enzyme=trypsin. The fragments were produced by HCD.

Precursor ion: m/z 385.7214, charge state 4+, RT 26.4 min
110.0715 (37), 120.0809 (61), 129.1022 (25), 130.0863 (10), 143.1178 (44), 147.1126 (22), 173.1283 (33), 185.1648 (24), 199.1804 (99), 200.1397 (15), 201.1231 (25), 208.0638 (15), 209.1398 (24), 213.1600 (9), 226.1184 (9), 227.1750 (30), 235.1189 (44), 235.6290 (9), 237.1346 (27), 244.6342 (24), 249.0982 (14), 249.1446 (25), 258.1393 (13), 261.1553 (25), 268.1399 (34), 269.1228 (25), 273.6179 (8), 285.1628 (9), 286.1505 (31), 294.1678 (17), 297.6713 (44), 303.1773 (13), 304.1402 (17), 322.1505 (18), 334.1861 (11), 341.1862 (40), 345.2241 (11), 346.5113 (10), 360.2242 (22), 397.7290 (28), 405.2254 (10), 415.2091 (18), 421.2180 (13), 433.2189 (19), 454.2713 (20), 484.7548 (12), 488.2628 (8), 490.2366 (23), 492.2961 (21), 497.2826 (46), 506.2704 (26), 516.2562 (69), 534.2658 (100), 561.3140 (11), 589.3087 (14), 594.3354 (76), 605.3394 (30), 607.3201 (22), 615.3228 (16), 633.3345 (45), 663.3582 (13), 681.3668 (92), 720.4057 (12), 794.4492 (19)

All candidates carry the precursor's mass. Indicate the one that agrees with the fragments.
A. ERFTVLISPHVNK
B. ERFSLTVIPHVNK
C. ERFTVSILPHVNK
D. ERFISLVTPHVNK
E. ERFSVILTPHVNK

(A)

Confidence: near certain
Peaks accounted for: 147.1126 is y1, 261.1553 is y2, 360.2242 is y3, 497.2826 is y4, 249.1446 is y4++, 594.3354 is y5, 297.6713 is y5++, 681.3668 is y6, 341.1862 is y6++, 794.4492 is y7, 397.7290 is y7++, 454.2713 is y8++, 286.1505 is b2, 433.2189 is b3, 534.2658 is b4, 633.3345 is b5, 129.1022 is y1-H2O, 130.0863 is y1-NH3, 663.3582 is y6-H2O, 268.1399 is b2-H2O, 269.1228 is b2-NH3, 415.2091 is b3-H2O, 516.2562 is b4-H2O, 615.3228 is b5-H2O, 405.2254 is a3, 506.2704 is a4, 605.3394 is a5, 173.1283 is int. TV-CO, 185.1648 is int. VL-CO, 199.1804 is int. LI-CO, 201.1231 is int. TV, 209.1398 is int. HV-CO, 213.1600 is int. VL, 227.1750 is int. LI, 235.1189 is int. PH, 237.1346 is int. HV, 304.1402 is int. SPH-H2O, 322.1505 is int. SPH, 334.1861 is int. PHV, 421.2180 is int. SPHV, 110.0715 is imm. H, 120.0809 is imm. F